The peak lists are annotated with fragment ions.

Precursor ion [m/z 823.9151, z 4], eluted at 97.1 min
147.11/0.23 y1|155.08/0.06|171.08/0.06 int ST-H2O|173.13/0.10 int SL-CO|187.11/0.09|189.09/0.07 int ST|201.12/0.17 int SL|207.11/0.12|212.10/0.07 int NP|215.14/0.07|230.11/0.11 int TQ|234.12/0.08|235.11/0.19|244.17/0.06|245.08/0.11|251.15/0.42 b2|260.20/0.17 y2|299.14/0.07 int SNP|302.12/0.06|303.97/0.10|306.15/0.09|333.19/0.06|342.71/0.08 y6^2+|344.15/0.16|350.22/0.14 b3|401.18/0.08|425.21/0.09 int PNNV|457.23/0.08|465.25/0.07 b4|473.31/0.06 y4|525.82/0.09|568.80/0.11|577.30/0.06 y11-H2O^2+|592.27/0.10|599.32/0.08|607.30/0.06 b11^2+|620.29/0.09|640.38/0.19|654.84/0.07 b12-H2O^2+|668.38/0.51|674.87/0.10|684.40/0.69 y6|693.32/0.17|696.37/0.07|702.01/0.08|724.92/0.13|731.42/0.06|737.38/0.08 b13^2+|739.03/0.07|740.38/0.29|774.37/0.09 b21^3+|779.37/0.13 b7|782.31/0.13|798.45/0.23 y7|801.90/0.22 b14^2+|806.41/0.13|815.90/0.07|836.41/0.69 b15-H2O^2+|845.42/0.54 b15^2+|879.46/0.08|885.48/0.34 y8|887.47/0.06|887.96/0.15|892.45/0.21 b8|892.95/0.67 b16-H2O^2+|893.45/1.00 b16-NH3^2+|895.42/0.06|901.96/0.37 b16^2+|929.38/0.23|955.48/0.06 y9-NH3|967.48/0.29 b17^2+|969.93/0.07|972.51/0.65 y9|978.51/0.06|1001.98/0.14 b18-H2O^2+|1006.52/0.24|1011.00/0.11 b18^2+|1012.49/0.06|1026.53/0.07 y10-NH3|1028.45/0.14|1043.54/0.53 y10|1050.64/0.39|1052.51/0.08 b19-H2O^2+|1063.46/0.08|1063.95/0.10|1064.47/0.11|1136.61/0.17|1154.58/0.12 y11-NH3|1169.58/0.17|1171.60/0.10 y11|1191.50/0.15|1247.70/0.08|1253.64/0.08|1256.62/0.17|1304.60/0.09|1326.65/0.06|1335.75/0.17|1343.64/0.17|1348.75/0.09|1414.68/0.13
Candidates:
- LHVDGQELPHSLFESIMSTQASSNPNNVLK (confident)
PTMs: none; Molecular formula: C142H226N40O48S; Error: +3.6 ppm; Bonds covered: 21 of 29; Protein: Phosphoribosylformylglycinamidine synthase (PFAS, F1N4K1); Residues: 268-297; Species: Bos taurus; Order not fixed by the main ion series: L1-H2, G5-E7, P9-S11, L12-F13, P25-N26, N27-V28

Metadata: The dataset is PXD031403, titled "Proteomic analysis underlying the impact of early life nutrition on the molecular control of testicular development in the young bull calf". The sample originates from Bos taurus. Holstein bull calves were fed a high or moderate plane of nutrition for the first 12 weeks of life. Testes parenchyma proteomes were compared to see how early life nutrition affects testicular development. Sample details: material: testes parenchyma. The protease here was trypsin. MS2 spectra: HCD, acquired on Q Exactive.